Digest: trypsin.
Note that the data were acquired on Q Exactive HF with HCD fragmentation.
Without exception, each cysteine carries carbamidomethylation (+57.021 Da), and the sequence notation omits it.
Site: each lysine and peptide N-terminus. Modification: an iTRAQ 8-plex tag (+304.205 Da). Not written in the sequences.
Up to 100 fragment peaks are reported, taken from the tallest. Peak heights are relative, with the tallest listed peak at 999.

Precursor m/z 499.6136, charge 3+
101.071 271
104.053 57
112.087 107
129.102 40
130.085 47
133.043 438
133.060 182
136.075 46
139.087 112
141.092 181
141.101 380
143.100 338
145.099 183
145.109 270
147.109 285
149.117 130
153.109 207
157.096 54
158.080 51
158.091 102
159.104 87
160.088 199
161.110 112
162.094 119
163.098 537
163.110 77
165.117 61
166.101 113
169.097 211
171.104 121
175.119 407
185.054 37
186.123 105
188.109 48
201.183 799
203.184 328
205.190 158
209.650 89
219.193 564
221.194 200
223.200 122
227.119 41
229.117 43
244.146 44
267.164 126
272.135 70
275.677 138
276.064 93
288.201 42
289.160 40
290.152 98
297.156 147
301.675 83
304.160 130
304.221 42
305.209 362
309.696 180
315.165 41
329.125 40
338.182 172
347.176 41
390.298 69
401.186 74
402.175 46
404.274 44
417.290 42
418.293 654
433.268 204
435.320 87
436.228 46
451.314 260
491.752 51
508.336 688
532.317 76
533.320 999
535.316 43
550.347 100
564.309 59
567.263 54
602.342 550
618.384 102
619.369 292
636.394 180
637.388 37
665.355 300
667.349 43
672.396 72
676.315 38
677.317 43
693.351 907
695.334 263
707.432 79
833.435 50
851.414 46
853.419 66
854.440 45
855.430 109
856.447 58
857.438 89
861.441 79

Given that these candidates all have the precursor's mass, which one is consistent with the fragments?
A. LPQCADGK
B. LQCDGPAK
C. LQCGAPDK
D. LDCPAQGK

D; LDCPAQGK. The number of matched b and y ions is 5 for A, 2 for B, 2 for C and 8 for D.

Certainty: 99%
Fragment ions: 533.320 = b2, 693.351 = b3, 508.336 = y2, 418.293 = b1, 133.043 = imm. C(cam), 305.209 = intact tag, 665.355 = a3, 619.369 = y3-NH3, 101.071 = imm. Q, 451.314 = y1, 636.394 = y3, 297.156 = int. PAQ, 618.384 = y3-H2O, 707.432 = y4, 861.441 = b5, 390.298 = a1, 329.125 = int. CPA